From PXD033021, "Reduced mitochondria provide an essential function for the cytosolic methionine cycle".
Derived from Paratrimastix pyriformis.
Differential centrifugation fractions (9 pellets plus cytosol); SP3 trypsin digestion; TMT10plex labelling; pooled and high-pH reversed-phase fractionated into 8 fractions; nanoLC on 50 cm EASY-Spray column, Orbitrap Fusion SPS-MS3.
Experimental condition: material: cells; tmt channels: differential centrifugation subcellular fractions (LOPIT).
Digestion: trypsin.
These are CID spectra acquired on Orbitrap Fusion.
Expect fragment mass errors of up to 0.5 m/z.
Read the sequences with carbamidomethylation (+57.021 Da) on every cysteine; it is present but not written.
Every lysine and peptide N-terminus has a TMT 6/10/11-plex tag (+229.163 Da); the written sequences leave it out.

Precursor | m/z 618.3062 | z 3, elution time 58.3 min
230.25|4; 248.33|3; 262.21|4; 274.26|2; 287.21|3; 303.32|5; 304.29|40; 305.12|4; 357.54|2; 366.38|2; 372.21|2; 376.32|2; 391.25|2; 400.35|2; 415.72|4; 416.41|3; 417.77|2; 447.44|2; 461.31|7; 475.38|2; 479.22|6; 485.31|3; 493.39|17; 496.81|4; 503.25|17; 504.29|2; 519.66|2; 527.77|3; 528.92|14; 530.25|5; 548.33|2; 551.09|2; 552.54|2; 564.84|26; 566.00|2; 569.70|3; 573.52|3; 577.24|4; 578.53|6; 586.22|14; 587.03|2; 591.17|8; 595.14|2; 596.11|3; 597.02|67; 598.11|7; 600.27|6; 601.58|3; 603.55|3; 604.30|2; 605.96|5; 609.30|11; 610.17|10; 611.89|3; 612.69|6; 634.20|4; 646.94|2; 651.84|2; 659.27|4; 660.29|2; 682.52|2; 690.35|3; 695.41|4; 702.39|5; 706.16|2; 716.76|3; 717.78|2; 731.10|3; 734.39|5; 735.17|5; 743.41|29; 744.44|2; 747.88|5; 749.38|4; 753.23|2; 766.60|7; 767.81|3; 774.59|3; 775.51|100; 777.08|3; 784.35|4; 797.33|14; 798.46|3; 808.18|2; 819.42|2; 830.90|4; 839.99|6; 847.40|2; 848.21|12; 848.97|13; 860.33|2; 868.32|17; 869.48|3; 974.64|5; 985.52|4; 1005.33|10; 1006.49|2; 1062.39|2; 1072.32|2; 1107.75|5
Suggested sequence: GLM[Oxidation]TTVHAYTNDQ[Deamidated]R (very likely, 90%) or GLM[Oxidation]TTVHAYTN[Deamidated]DQR (long shot, 5%)
These differ only in where the modification sits.
Modifications: oxidation on M3 and deamidation on Q13 | Chemical formula: C75[13C]4H126N21[15N]O27S | Residues whose order the peaks leave open: G1-T5, T10-D12, Q13-R14
Peak labels, assuming the first:
y2: 304.29
a2: 372.21
b7++: 493.39
y8++: 503.25
b8++: 528.92
y5: 634.20
b5: 749.38
b12++: 775.51
y6: 797.33
y6 M+1: 798.46
b6: 848.21
y7: 868.32
y7 M+1: 869.48
b7: 985.52
y8: 1005.33
y8 M+1: 1006.49